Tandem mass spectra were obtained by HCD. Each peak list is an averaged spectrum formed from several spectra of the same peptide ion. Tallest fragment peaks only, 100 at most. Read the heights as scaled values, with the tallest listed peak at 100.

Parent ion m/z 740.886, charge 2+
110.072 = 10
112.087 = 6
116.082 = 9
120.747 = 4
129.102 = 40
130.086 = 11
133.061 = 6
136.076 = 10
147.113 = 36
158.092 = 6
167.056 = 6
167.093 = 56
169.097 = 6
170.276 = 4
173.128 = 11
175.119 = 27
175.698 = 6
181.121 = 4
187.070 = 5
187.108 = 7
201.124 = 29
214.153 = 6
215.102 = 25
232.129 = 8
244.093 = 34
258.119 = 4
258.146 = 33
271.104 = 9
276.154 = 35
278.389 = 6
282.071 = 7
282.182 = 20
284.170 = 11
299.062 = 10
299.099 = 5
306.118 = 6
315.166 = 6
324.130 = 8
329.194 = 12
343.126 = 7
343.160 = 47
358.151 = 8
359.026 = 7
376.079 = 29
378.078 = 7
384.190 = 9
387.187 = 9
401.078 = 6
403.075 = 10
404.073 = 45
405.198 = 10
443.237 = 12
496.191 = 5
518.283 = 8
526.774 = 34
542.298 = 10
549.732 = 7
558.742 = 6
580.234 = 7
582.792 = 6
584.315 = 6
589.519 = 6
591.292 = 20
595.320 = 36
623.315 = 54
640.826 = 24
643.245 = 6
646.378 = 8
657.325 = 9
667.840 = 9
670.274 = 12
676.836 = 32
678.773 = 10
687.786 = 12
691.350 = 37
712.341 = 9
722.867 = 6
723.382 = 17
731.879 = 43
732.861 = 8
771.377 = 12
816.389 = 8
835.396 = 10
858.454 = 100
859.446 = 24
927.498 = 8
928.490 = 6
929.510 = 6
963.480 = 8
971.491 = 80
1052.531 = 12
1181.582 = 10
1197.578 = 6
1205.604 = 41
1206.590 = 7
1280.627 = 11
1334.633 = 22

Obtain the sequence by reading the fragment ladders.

The precursor sits at m/z 740.886 with charge 2+, so the neutral mass is 1479.757 Da.

Here is the y series, read from the C-terminus and starting from water plus a proton (19.018):
y1 147.113: +128.095 = K
y2 276.154: +129.041 = E
y3 405.198: +129.044 = E
y4 518.283: +113.085 = L/I
y5 646.378: +128.095 = K
y7 858.454: +212.076 = possibly D + P
y ion 1052.531: +194.077 = possibly G + H
y ion 1181.582: +129.051 = E
Step from the final y ion to the whole peptide (MH+): 299.18 = possibly L/I + W

b-ion ladder, read starting at the N-terminus, from a single proton (1.007):
b2 201.124: +200.117 = possibly L/I + S, or T + V
b ion 623.315: +422.191 = unidentified residues
b ion 835.396: +212.081 = possibly D + P
b ion 963.480: +128.084 = K
b ion 1205.604: +242.124 = possibly E + L/I, or K + N
b ion 1334.633: +129.029 = E
Subtracting water and the last b ion from MH+: 128.12 = K

Joining the ladders at b 201.124 and y 1181.582: 99.07 = V

These steps get as far as {200.117}VE{194.077}{212.081}KLEEK, leaving the gaps open. Any L could be I.

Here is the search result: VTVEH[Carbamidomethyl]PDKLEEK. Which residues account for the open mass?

The gap of 200.117 is VT, calculated 200.116.
The gap of 194.077 is H[Carbamidomethyl], calculated 194.080.
The gap of 212.081 is PD, calculated 212.080.
The whole peptide comes to 1479.757 Da, against 1479.757 measured.

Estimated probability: 99%
Labelled peaks: 147.113 is y1 | 276.154 is y2 | 405.198 is y3 | 518.283 is y4 | 646.378 is y5 | 858.454 is y7 | 1052.531 is y8 | 526.774 is y8++ | 1181.582 is y9 | 591.292 is y9++ | 1280.627 is y10 | 640.826 is y10++ | 691.350 is y11++ | 201.124 is b2 | 623.315 is b5 | 835.396 is b7 | 963.480 is b8 | 1205.604 is b10 | 1334.633 is b11 | 667.840 is b11++ | 129.102 is y1-H2O | 130.086 is y1-NH3 | 258.146 is y2-H2O | 387.187 is y3-H2O | 582.792 is y9-NH3++ | 282.182 is b3-H2O | 173.128 is a2 | 595.320 is a5 | 731.879 is precursor-H2O++ | 306.118 is EH[Carbamidomethyl]-H2O internal | 324.130 is EH[Carbamidomethyl] internal | 712.341 is PDKLEE internal | 110.072 is immonium H | 859.446 is y7 13C | 1206.590 is b10 13C